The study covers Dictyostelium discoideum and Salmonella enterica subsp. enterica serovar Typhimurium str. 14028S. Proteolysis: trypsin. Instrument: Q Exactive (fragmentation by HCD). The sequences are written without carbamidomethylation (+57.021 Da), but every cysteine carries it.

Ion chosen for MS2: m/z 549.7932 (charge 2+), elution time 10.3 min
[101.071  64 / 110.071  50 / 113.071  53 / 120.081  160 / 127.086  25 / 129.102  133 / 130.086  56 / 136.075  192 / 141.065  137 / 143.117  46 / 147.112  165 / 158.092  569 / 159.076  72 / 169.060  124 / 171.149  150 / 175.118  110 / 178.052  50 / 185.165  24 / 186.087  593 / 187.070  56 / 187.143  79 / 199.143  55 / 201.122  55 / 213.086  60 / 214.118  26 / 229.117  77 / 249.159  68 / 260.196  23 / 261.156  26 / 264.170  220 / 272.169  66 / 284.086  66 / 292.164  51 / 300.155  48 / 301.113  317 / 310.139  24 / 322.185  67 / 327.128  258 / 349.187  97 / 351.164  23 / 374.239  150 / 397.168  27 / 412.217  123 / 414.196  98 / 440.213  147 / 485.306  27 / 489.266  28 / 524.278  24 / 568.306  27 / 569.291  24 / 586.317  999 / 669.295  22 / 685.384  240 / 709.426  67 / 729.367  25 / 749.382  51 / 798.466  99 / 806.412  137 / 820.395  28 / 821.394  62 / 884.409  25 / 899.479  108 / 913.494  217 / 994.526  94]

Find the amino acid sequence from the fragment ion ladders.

Since the precursor at m/z 549.7932 has charge 2+, its neutral mass is 1097.572 Da.

Beginning at water plus a proton (19.018), read the y ions from the C-terminus:
y1 147.112: +128.094 = K
y2 260.196: +113.084 = L/I
y3 374.239: +114.043 = N
y4 489.266: +115.027 = D
y5 586.317: +97.051 = P
y6 685.384: +99.067 = V
y7 798.466: +113.082 = L/I
y8 913.494: +115.028 = D
Step from the final y ion to the whole peptide (MH+): 185.09 = a gap (could be A + N, or G + Q, in either order)

Series: b; read from: N-terminus; start: a proton (1.007):
b2 186.087: +185.080 = a gap (could be A + N, or G + Q, in either order)
b3 301.113: +115.026 = D
b4 414.196: +113.083 = L/I

So far the sequence reads [185.080 Da]DLVPDNLK, with masses in place of the unread parts. Leu and Ile weigh the same, so both are written L.

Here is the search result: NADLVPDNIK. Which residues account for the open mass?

185.080 = NA (calculated 185.080)
The peptide's calculated mass is 1097.572 Da.

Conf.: 99%
Peak labels: {"147.112": "y1", "260.196": "y2", "374.239": "y3", "489.266": "y4", "586.317": "y5", "685.384": "y6", "798.466": "y7", "913.494": "y8", "186.087": "b2", "301.113": "b3", "414.196": "b4", "129.102": "y1-H2O", "130.086": "y1-NH3", "568.306": "y5-H2O", "569.291": "y5-NH3", "169.060": "b2-NH3", "284.086": "b3-NH3", "397.168": "b4-NH3", "158.092": "a2", "159.076": "internal-AD-CO", "187.070": "internal-AD", "201.122": "internal-DL-CO", "213.086": "internal-PD", "229.117": "internal-DL", "300.155": "internal-ADL", "327.128": "internal-PDN", "440.213": "internal-PDNI"}